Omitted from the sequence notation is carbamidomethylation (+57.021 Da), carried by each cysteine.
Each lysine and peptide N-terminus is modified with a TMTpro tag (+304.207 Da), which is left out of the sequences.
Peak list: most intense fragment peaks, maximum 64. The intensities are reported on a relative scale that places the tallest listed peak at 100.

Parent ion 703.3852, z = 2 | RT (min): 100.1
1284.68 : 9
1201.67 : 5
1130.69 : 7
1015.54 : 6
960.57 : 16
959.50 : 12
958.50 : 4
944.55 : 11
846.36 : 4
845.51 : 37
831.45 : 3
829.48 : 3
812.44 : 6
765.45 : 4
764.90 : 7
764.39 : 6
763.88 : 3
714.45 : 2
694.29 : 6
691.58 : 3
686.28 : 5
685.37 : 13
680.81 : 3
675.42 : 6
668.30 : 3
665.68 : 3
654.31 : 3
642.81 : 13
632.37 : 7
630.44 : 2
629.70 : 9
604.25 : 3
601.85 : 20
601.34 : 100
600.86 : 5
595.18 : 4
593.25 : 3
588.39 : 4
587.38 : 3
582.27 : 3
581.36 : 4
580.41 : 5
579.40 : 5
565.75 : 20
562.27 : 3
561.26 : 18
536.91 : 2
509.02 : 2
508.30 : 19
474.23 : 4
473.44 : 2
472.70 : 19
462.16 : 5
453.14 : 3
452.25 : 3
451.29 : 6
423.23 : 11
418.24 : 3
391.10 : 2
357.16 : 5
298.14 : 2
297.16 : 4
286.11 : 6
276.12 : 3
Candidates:
1) ADLAGIVADAW - 99%
Modifications: only the fixed ones; Matched intensity: 21%; Cleavages seen: 6 of 10; Precursor neutral mass: 1404.756 Da; Termini: one end was not made by the enzyme; Order not fixed by the main ion series: A1-A4, G5-I6
What each peak is: 276.12: y2 | 391.10: y3 | 462.16: y4 | 561.26: y5 | 562.27: y5 iso1 | 675.42: b4 | 714.45: b5-H2O | 845.51: b6 | 846.36: b6 iso1 | 944.55: b7 | 1015.54: b8 | 1130.69: b9 | 1201.67: b10

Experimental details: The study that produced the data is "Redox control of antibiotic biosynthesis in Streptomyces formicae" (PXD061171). The biological source of the sample is Streptomyces formicae. Recorded for this sample: material: whole-cell biomass; medium: SFM agar; time: 5 days growth. The digestion used trypsin. Fragment spectra were generated by CID and measured on Orbitrap Eclipse. The fragment scans are low resolution (about ±0.5 m/z).